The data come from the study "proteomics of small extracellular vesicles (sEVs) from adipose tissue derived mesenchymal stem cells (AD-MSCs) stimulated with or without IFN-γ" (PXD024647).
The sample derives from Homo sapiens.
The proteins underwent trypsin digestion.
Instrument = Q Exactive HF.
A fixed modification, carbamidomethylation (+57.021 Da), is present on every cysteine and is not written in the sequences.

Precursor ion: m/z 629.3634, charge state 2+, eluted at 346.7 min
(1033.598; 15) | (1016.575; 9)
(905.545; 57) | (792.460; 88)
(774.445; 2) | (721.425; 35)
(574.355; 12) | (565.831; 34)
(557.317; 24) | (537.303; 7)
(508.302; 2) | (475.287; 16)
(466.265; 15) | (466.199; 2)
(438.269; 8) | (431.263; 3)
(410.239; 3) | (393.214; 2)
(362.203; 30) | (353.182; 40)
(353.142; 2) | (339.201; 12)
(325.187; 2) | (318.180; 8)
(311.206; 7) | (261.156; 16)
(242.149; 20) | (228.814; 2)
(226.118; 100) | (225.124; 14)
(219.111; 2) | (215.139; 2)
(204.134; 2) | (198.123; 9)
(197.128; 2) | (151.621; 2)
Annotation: {"204.134": "y2", "261.156": "y3", "362.203": "y4", "475.287": "y5", "574.355": "y6", "721.425": "y7", "792.460": "y8", "905.545": "y9", "1033.598": "y10", "565.831": "y11++", "225.124": "b2", "353.182": "b3", "466.265": "b4", "537.303": "b5", "774.445": "y8-H2O", "1016.575": "y10-NH3", "508.302": "y10-H2O++", "557.317": "y11-NH3++", "197.128": "a2", "325.187": "a3", "438.269": "a4", "198.123": "internal-PQ-CO", "215.139": "internal-IT", "219.111": "internal-AF", "226.118": "internal-PQ", "242.149": "internal-QI", "318.180": "internal-AFV", "339.201": "internal-PQI", "410.239": "internal-PQIA", "431.263": "internal-IAFV"}
Peptide call: (fo)-VPQIAFVITGGK (prob. 0.90)
Calculated monoisotopic mass: 1256.7129 Da
Precursor mass error: -0.5 ppm
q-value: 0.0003
Neutral mass: 1256.712 Da
Residues the ladder does not order: G11-K12